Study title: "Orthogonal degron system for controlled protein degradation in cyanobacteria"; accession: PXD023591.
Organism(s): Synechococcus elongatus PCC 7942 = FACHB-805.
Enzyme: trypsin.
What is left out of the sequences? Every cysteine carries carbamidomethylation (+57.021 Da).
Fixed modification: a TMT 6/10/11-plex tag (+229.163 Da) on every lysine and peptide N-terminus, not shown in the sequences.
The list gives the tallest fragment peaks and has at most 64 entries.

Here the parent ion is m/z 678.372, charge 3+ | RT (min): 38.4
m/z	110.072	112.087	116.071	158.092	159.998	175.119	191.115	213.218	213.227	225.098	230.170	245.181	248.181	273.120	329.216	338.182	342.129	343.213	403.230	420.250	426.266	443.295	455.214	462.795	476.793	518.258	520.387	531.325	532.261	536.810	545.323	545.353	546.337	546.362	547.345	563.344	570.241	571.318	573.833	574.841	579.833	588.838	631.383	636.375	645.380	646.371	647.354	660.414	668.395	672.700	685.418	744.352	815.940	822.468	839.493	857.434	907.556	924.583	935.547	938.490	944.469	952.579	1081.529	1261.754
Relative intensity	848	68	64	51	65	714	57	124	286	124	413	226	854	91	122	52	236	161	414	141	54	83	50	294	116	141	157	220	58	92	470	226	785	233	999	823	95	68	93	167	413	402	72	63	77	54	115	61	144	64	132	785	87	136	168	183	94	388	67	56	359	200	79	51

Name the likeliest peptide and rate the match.
  GRLEPGIHSIPEDLDR: 99%

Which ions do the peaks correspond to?
175.119 [y1], 403.230 [y3], 518.258 [y4], 744.352 [y6], 857.434 [y7], 944.469 [y8], 1081.529 [y9], 443.295 [b2], 685.418 [b4], 343.213 [b4^2], 839.493 [b6], 420.250 [b6^2], 952.579 [b7], 476.793 [b7^2], 545.323 [b8^2], 588.838 [b9^2], 645.380 [b10^2], 815.940 [b13^2], 158.092 [y1-NH3], 273.120 [y2-NH3], 532.261 [y9-H2O^2], 426.266 [b2-NH3], 668.395 [b4-NH3], 822.468 [b6-NH3], 935.547 [b7-NH3], 536.810 [b8-NH3^2], 579.833 [b9-H2O^2], 636.375 [b10-H2O^2], 924.583 [a7], 672.700 [precursor-NH3^3], 225.098 [internal-HS], 338.182 [internal-IHS], 342.129 [internal-PED], 455.214 [internal-IPED], 570.241 [internal-PEDLD], 110.072 [imm H], 112.087 [imm R-NH3], 230.170 [tag ion]

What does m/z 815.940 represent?
The peak at m/z 815.940 is b13^2: the first 13 residues (GRLEPGIHSIPED), charge 2+.

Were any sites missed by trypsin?
1, C-terminal to R2.

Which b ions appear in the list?
b2, b4, b6, b7, b8, b9, b10 and b13.